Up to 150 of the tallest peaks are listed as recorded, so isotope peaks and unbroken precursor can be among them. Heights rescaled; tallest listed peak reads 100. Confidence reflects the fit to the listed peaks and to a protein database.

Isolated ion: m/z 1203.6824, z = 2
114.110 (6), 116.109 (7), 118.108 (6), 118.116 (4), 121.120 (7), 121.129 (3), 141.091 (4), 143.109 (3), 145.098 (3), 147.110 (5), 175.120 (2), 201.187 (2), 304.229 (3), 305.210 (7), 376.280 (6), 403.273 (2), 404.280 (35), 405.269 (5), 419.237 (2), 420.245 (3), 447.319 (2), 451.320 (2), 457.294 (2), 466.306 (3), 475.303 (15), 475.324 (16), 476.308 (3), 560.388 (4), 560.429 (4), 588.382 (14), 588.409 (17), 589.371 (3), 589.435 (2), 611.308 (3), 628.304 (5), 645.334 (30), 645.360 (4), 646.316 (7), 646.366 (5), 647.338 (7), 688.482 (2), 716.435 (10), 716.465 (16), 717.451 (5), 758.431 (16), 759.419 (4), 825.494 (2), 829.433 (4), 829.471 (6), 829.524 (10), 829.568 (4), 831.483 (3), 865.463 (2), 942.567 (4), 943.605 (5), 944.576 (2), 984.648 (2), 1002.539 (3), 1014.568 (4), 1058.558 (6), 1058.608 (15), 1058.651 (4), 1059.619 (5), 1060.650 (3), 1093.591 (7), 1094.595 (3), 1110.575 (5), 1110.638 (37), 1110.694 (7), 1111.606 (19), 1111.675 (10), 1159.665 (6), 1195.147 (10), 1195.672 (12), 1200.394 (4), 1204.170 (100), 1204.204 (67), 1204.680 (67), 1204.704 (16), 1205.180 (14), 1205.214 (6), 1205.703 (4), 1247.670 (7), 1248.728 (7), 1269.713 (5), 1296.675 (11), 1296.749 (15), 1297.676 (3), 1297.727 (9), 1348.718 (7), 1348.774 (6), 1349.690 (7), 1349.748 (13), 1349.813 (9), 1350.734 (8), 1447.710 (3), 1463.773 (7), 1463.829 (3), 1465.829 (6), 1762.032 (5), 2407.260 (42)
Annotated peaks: [(175.120, "y1"), (419.237, "y3"), (645.334, "y5"), (758.431, "y6"), (829.471, "y7"), (1110.638, "y10"), (1247.670, "y11"), (1348.718, "y12"), (1463.773, "y13"), (404.280, "b1"), (475.324, "b2"), (588.409, "b3"), (716.465, "b4"), (943.605, "b6"), (1058.608, "b7"), (1159.665, "b8"), (1296.749, "b9"), (1762.032, "b14"), (628.304, "y5-NH3"), (1093.591, "y10-NH3"), (376.280, "a1"), (447.319, "a2"), (1195.147, "precursor-NH3^2+"), (466.306, "internal PALAI"), (114.110, "tag reporter"), (116.109, "tag reporter"), (118.108, "tag reporter"), (118.116, "tag reporter"), (121.120, "tag reporter"), (1059.619, "b7 isotope"), (1094.595, "y10-NH3 isotope")]
Match: (itraq8)-VAIQLNDTHPALAIPELMR (prob. 99%)
Modified residues: an iTRAQ 8-plex tag on the N-terminus
Calculated monoisotopic mass: 2405.3408 Da
Error: +3.9 ppm
Share of listed intensity explained: 33%
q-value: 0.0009
From protein: Alpha-1,4 glucan phosphorylase (PYGL, A0ABI7WQR6)
Neutral mass: 2405.350 Da

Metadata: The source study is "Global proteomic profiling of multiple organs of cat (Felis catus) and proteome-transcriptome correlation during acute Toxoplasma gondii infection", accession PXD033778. The sample material stems from Felis catus. Cats were orally infected with Toxoplasma gondii PRU cysts or given PBS, and six organs were harvested on day 7 post-infection. iTRAQ 8-plex proteomics compared infected and control cats in each organ. Sample conditions: time: 7 days post-infection. Protease used: trypsin. Instrument | TripleTOF 5600.